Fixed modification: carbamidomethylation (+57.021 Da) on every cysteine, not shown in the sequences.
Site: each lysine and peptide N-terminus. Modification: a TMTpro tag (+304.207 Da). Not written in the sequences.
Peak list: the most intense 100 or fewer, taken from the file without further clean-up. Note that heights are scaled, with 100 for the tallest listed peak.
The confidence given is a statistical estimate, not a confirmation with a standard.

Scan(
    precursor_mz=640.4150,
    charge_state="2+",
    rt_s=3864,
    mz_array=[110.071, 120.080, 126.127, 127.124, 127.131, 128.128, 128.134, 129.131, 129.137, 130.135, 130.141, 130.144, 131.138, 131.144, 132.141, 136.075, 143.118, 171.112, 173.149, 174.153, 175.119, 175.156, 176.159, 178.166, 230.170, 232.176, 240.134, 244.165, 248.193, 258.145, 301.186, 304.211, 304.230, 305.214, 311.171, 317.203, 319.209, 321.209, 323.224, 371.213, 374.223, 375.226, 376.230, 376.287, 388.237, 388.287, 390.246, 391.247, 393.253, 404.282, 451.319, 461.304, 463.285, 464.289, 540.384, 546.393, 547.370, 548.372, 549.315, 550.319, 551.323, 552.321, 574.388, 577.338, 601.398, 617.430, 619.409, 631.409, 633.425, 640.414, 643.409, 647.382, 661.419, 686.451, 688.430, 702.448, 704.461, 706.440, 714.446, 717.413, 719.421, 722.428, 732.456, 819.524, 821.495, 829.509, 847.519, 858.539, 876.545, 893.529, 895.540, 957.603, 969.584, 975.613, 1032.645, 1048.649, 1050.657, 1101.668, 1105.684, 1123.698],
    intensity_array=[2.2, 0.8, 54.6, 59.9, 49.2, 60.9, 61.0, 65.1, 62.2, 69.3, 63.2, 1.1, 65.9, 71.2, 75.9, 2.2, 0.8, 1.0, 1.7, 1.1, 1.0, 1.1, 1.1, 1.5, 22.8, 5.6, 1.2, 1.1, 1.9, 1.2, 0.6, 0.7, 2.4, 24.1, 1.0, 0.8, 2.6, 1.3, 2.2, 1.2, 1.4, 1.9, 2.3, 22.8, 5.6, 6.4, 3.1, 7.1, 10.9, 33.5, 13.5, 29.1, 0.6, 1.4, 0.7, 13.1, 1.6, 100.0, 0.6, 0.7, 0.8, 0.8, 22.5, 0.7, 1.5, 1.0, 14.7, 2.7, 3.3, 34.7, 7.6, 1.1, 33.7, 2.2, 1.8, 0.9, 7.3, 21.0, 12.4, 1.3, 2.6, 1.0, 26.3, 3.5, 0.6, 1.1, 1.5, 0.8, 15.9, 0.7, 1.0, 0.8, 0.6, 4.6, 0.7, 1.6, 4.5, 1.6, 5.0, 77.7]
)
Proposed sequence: VGISAPK, probability 99%
Modifications: only the fixed ones; Elemental formula: C46[13C]14H104N10[15N]4O15; Intensity explained: 85%; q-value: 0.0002; Neutral mass: 1278.815 Da; Residues the ladder does not order: none
Peak annotations: reporter = 126.127; reporter = 127.124; reporter = 127.131; reporter = 128.128; reporter = 128.134; reporter = 129.131; reporter = 129.137; reporter = 130.135; reporter = 130.141; reporter = 130.144; reporter = 131.138; reporter = 131.144; reporter = 132.141; int(GI-CO) = 143.118; int(GI) = 171.112; int(GIS-H2O) = 240.134; int(GIS) = 258.145; intact tag = 305.214; a1 = 376.287; b1 = 404.282; y1 = 451.319; b2 = 461.304; a3 = 546.393; y2 = 548.372; b3 = 574.388; y3-H2O = 601.398; y3 = 619.409; precursor-H2O^2+ = 631.409; a4 = 633.425; precursor^2+ = 640.414; b4-H2O = 643.409; b4 = 661.419; y4-H2O = 688.430; a5 = 704.461; y4 = 706.440; b5-H2O = 714.446; b5 = 732.456; y5 = 819.524; b6 = 829.509; y6-H2O = 858.539; y6 = 876.545

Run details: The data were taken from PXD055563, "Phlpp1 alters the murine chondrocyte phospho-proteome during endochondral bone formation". The sample comes from Mus musculus. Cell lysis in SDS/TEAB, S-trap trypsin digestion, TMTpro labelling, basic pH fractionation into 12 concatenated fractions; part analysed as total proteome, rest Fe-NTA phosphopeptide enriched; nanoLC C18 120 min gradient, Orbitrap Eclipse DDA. Sample conditions: material: chondrocytes; extract: total protein (unenriched); fraction: 03. The digest was prepared with trypsin.